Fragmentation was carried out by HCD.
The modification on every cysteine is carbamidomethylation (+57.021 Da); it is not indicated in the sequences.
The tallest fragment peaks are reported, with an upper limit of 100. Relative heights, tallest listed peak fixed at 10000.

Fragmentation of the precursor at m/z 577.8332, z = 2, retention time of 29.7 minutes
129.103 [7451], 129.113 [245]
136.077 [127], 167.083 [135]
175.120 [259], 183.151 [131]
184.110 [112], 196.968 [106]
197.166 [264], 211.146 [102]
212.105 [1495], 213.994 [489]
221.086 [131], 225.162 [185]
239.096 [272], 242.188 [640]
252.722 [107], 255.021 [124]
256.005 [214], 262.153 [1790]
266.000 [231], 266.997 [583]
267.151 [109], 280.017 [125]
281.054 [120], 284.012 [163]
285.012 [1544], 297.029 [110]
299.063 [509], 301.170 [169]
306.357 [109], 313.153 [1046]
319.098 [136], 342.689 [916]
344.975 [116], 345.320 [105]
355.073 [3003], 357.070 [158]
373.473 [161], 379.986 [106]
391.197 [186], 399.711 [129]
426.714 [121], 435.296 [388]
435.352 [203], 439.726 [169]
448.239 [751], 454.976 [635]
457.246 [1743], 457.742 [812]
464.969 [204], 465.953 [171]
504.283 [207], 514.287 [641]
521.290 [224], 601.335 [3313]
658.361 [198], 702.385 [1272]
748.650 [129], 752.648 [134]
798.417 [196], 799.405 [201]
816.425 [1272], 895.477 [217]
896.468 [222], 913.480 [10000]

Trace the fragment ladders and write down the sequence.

The neutral mass of the precursor (m/z 577.8332, 2+) is 1153.652 Da.

Here is the y series, read from the C-terminus and starting from water plus a proton (19.018):
y1 175.120: +156.102 = R
y2 262.153: +87.033 = S
y3 391.197: +129.044 = E
y4 504.283: +113.086 = L/I
y5 601.335: +97.052 = P
y6 702.385: +101.050 = T
y7 816.425: +114.040 = N
y8 913.480: +97.055 = P
From the final y ion to the whole peptide (MH+): 241.18 = a gap (could be K + L/I, in either order)

Sequence with mass gaps: (241.18 Da)PNTPLESR. Any L could be I.

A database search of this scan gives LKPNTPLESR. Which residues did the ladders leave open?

LK weighs 241.179, for the gap of 241.18.
Peptide mass: 1153.646 Da (calculated).

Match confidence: 0.99
Peak labels: y1 (175.120); y2 (262.153); y3 (391.197); y4 (504.283); y5 (601.335); y5^2 (301.170); y6 (702.385); y7 (816.425); y8 (913.480); y8^2 (457.246); y9^2 (521.290); b2 (242.188); y6-H2O^2 (342.689); y7-H2O (798.417); y7-NH3 (799.405); y7-H2O^2 (399.711); y8-H2O (895.477); y8-H2O^2 (448.239); b2-NH3 (225.162); int PL-CO (183.151); int PN-CO (184.110); int PL (211.146); int PN (212.105); int PNT (313.153); imm(R) (129.113)